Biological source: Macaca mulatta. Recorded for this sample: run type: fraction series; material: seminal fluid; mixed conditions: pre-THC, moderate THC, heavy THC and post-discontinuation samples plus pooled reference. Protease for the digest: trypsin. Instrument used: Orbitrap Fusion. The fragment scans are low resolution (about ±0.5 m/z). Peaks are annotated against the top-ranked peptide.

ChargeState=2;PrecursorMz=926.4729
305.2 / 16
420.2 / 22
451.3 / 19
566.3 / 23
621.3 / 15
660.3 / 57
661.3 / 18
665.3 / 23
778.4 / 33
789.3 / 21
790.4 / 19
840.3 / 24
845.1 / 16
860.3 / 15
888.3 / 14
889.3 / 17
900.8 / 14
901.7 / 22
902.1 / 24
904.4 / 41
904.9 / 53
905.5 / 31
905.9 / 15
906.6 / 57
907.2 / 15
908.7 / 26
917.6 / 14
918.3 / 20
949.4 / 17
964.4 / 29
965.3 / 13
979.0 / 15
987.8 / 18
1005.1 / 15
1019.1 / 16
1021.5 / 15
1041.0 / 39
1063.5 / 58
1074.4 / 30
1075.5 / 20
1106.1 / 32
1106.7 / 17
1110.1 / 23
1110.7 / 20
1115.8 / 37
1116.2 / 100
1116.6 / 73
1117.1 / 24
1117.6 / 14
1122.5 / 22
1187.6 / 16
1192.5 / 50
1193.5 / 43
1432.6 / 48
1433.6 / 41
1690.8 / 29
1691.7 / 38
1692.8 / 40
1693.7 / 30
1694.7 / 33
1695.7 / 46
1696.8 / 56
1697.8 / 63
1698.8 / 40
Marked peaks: y5 at 660.3, y6 at 789.3, y7 at 888.3, y8 at 1074.4, y9 at 1187.6, y11 at 1432.6, b1 at 420.2, b3 at 665.3, b4 at 778.4, b5 at 964.4, b6 at 1063.5, b7 at 1192.5, parent-H2O^2+ at 917.6, y5 13C at 661.3, b5 13C at 965.3, y8 13C at 1075.5, b7 13C at 1193.5, y11 13C at 1433.6
Putative IDs:
  (tmtpro)-DNMLWVEWTTPR [confident, 99%]
Modifications: a TMTpro tag on the N-terminus
Chemical formula: C78[13C]7H127N19[15N]2O23S
Theoretical neutral mass: 1850.9310 Da
Matched intensity: 29%
Cleavages seen: 6 of 11
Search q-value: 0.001